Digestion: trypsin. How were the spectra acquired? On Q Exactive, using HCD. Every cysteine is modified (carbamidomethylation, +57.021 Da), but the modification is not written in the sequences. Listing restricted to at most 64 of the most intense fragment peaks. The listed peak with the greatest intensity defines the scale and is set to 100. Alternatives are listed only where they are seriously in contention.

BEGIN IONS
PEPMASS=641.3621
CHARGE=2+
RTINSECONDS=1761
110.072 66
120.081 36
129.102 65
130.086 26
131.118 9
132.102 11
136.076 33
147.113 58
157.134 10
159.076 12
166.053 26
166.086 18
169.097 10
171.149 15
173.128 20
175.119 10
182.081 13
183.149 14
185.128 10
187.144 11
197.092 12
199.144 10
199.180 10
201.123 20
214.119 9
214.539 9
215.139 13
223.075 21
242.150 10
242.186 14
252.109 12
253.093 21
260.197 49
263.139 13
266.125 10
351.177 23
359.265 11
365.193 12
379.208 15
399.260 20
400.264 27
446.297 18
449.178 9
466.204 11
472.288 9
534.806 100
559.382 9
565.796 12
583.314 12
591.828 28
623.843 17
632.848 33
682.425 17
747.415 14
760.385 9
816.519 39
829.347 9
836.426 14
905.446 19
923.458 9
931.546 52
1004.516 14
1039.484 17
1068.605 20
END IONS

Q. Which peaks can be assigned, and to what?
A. y1 (147.113); y2 (260.197); y3 (359.265); y4 (446.297); y5 (559.382); y8 (816.519); y9 (931.546); y10 (1068.605); y10++ (534.806); y11++ (591.828); b2 (214.119); b3 (351.177); b4 (466.204); b8 (836.426); b9 (923.458); y1-H2O (129.102); y1-NH3 (130.086); y2-H2O (242.186); y11-NH3++ (583.314); b2-NH3 (197.092); b4-NH3 (449.178); b9-H2O (905.446); b10-H2O (1004.516); precursor-NH3++ (632.848); SL-CO internal (173.128); SL internal (201.123); NH internal (252.109); HD internal (253.093); immonium H (110.072)

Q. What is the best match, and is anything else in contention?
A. VNHDGSLLSVLK
Estimated confidence: near certain, 99%
Not ruled out: none close

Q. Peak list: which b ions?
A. b2, b3, b4, b8 and b9.